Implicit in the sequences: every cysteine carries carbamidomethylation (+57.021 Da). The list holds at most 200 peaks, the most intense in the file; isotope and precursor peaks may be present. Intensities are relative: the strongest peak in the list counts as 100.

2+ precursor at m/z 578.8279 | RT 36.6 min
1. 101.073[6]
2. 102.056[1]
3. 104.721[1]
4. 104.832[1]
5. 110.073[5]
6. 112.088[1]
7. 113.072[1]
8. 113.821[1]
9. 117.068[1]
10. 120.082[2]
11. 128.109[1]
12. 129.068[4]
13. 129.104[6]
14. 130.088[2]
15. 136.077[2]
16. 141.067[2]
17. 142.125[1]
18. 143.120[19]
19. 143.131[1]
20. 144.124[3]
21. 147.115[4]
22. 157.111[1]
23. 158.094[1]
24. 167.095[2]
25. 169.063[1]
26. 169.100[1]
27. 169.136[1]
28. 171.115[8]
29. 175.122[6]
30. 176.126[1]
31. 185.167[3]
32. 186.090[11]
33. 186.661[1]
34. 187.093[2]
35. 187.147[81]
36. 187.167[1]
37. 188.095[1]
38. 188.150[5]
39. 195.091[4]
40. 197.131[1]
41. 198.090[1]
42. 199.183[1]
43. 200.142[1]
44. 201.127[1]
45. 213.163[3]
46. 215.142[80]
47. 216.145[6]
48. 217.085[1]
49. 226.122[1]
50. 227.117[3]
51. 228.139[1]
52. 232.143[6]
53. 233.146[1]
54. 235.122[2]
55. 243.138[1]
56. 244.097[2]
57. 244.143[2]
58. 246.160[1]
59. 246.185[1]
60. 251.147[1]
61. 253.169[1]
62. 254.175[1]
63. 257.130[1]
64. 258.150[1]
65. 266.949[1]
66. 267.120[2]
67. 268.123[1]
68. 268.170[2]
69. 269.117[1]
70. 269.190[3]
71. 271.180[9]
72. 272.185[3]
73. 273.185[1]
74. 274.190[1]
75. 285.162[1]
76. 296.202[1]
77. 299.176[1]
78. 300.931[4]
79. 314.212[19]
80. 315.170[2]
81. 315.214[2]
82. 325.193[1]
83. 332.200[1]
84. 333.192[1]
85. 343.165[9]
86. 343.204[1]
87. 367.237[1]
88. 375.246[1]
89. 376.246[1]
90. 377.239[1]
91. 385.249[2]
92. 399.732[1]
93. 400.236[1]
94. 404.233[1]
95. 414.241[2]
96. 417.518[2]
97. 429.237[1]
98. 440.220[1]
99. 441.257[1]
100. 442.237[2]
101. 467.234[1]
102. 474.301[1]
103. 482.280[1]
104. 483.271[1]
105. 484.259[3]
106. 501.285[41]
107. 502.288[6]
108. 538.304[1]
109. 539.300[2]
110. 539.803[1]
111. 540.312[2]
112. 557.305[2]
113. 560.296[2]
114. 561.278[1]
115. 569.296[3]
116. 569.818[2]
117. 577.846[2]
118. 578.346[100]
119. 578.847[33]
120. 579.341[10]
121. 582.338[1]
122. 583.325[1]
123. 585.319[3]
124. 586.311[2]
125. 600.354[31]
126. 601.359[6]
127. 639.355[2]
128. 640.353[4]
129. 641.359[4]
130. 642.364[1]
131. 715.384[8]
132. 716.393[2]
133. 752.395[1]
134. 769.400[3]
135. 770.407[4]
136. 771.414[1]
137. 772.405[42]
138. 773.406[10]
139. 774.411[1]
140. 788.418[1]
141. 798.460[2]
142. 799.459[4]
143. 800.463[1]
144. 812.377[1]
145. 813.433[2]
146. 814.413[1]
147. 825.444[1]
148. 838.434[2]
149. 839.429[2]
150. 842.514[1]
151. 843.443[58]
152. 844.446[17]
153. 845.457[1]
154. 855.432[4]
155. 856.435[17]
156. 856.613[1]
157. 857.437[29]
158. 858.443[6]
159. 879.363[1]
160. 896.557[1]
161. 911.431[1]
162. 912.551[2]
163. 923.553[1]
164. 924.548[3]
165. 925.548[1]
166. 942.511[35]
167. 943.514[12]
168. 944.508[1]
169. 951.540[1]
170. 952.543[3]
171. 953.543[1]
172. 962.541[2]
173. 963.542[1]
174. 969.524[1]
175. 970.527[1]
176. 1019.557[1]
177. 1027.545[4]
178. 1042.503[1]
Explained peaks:
  175.12 y1
  232.14 y2
  333.19 y3
  404.23 y4
  501.29 y5
  600.35 y6
  715.38 y7
  772.41 y8
  843.44 y9
  942.51 y10
  215.14 b2
  314.21 b3
  385.25 b4
  557.31 b6
  157.11 y1-H2O
  158.09 y1-NH3
  483.27 y5-H2O
  484.26 y5-NH3
  582.34 y6-H2O
  583.33 y6-NH3
  197.13 b2-H2O
  296.20 b3-H2O
  367.24 b4-H2O
  187.15 a2
  569.82 p-H2O²⁺
  101.07 int(AG-CO)
  129.07 int(AG)
  143.12 int(VA-CO)
  169.10 int(PA)
  171.12 int(VA)
  185.17 int(LV-CO)
  213.16 int(LV)
  228.14 int(VAG)
  244.10 int(AGD)
  268.17 int(VPA)
  343.17 int(VAGD)
  112.09 immonium R-NH3
  144.12 int(VA-CO) isotope
  176.13 y1 isotope
  188.15 a2 isotope
  216.15 b2 isotope
  233.15 y2 isotope
  315.21 b3 isotope
  502.29 y5 isotope
  601.36 y6 isotope
  716.39 y7 isotope
  773.41 y8 isotope
  774.41 y8 2nd isotope
  844.45 y9 isotope
  943.51 y10 isotope
Leading candidate: TLVAGDVPATGR
Confidence in the match: confident
Modified residues: none
Formula: C49H85N15O17
Calculated mass: 1155.6248 Da
Explained intensity: 58%
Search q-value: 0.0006
From protein: DNA-directed RNA polymerase subunit beta' (rpoC, A0AAW9JXY1)
Residues: 1114-1125
Precursor neutral mass: 1155.641 Da
Order not fixed by the main ion series: T1-L2

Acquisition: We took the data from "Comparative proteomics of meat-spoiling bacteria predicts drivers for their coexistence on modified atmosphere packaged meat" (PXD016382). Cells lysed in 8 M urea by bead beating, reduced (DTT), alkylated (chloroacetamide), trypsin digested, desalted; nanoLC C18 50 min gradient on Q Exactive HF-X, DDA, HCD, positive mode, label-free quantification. Experimental condition: material: bacterial cells; medium: meat simulation medium; time: exponential growth phase. Digestion protease: trypsin. Instrument: Q Exactive HF-X (fragmentation by HCD).